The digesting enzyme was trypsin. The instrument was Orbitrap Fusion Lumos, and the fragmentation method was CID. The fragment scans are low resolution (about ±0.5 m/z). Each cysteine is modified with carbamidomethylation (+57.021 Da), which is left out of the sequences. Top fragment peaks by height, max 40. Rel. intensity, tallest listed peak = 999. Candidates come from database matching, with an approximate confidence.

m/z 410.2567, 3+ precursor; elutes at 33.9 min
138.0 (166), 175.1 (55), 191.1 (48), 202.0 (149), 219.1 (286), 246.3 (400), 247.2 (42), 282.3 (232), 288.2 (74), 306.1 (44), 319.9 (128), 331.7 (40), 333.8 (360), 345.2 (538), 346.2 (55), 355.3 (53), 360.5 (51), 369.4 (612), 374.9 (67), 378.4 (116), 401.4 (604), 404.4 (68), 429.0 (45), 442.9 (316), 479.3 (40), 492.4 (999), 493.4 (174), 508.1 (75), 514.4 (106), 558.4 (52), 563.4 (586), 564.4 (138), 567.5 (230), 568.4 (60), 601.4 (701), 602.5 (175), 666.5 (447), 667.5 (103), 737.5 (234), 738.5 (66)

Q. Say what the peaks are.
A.
| m/z | ion |
|---|---|
| 175.1 | y1 +R |
| 246.3 | y2 +A |
| 345.2 | y3 +V |
| 492.4 | y4 +F |
| 563.4 | y5 +A |
| 282.3 | y5++ |
| 331.7 | y6++ +V |
| 508.1 | y9++ +RPV |
| 558.4 | y10++ +T |
| 567.5 | b5 |
| 666.5 | b6 +V |
| 333.8 | b6++ |
| 737.5 | b7 +A |
| 369.4 | b7++ |
| 442.9 | b8++ +F |
| 404.4 | p-H2O+++ |
| 493.4 | y4 M+1 |
| 564.4 | y5 M+1 |
| 568.4 | b5 M+1 |
| 667.5 | b6 M+1 |
| 738.5 | b7 M+1 |

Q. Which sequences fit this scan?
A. LTRPVVAFVAR
Probability: 0.99
Next best: nothing close

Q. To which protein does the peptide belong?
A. Glycosyl transferases group 1-like protein (H641_03637, U1GK84), residues 151 to 161 (shared; other genes: 2).

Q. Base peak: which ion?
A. The ion at m/z 492.4 is y4, corresponding to the last 4 residues (FVAR), charge 1+.

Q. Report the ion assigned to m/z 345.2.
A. Assignment for m/z 345.2: y3, i.e. the last 3 residues (VAR), charge 1+.

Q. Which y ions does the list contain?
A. y1, y2, y3, y4, y5, y6, y9 and y10.